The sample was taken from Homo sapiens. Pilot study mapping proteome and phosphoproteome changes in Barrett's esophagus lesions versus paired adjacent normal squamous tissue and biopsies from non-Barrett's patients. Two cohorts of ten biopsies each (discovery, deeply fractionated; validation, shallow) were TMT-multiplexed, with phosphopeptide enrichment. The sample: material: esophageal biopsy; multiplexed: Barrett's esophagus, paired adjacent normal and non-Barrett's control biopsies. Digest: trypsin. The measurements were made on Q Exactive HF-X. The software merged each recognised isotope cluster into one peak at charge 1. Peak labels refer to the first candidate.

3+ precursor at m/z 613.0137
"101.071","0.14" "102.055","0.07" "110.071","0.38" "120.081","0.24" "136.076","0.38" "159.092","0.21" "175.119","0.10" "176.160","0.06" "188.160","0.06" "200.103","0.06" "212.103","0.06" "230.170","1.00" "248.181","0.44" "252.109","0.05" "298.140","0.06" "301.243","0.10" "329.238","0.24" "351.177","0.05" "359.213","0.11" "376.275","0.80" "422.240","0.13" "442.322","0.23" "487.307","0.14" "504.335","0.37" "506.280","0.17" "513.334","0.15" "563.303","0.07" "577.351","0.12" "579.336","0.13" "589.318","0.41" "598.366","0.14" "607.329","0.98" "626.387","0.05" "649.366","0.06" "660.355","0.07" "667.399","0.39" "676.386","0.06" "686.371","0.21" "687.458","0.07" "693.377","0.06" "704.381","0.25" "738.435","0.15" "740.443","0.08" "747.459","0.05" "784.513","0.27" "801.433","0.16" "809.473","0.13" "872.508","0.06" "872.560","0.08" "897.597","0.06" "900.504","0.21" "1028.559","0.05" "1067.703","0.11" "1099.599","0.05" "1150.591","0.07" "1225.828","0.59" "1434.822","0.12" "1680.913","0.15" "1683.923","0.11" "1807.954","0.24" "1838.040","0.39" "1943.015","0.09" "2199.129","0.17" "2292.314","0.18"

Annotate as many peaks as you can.
y1 +K[TMT6plex] at 376.275 | y2 +Q at 504.335 | y3 +Y at 667.399 | y4 +A at 738.435 | y5 +A at 809.473 | b1 +[TMT6plex]-E at 359.213 | b2 +F at 506.280 | b3 +T at 607.329 | b4 +P at 704.381 | b5 +P at 801.433 | b6 +V at 900.504 | b7 +Q at 1028.559 | b8 +A at 1099.599 | y2-NH3 at 487.307 | b3-H2O at 589.318 | b4-H2O at 686.371 | a3 at 579.336 | a4 at 676.386 | a6 at 872.508 | internal QA at 200.103 | internal PPVQ at 422.240 | Imm-Q at 101.071 | Imm-E at 102.055 | Imm-F at 120.081 | Imm-Y at 136.076 | cleaved tag at 230.170

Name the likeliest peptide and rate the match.
[TMT6plex]-EFTPPVQAAYQK[TMT6plex], probability 99%

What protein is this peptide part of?
Hemoglobin subunit beta (HBB, P68871), residues 122 to 133.

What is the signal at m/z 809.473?
m/z 809.473 is assigned as y5, that is, the last 5 residues (AAYQK), charge 1+.

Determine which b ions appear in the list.
b1, b2, b3, b4, b5, b6, b7 and b8.

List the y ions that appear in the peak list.
y1, y2, y3, y4 and y5.